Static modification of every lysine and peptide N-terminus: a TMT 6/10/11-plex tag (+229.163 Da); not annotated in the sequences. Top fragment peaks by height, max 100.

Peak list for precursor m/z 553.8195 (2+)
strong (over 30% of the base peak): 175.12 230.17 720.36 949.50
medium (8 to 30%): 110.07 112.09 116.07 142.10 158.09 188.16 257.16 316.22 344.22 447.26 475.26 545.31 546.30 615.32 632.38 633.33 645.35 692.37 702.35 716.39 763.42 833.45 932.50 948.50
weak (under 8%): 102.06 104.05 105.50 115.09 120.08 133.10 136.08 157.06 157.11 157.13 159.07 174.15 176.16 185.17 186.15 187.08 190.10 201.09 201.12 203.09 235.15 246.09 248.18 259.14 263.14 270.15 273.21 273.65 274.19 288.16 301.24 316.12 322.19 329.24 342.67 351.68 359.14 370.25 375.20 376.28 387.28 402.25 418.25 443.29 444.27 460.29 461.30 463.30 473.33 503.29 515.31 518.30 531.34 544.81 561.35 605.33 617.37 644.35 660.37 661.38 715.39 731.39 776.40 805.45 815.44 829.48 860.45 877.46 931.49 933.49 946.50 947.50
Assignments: 175.12 = y1; 274.19 = y2; 387.28 = y3; 632.38 = y6; 763.42 = y7; 344.22 = b1; 475.26 = b2; 546.30 = b3; 633.33 = b4; 720.36 = b5; 833.45 = b6; 157.11 = y1-H2O; 158.09 = y1-NH3; 257.16 = y2-NH3; 370.25 = y3-NH3; 615.32 = b4-H2O; 702.35 = b5-H2O; 815.44 = b6-H2O; 316.22 = a1; 447.26 = a2; 518.30 = a3; 605.33 = a4; 692.37 = a5; 805.45 = a6; 544.81 = p-H2O^2; 545.31 = p-NH3^2; 201.12 = internal SL; 203.09 = internal MA; 270.15 = internal SSL-H2O; 288.16 = internal SSL; 104.05 = M immonium; 112.09 = R-NH3 immonium; 230.17 = cleaved tag
Top hit: NMASSLVR
Est. probability: 0.99
Modifications: only the fixed ones
Chemical formula: C43[13C]4H84N13[15N]O14S
Calculated monoisotopic mass: 1105.6117 Da
Share of listed intensity explained: 60%
Bond coverage: 7 of 7
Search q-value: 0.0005
Precursor neutral mass: 1105.624 Da

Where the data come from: A single TMT-labelled proteomics run of an Erwinia sample, apparently testing acquisition settings (Top10 HCD, isolation width 2, stepped collision energy 45, 60 min gradient). Protein cleavage by trypsin. For these spectra the fragmentation method was HCD.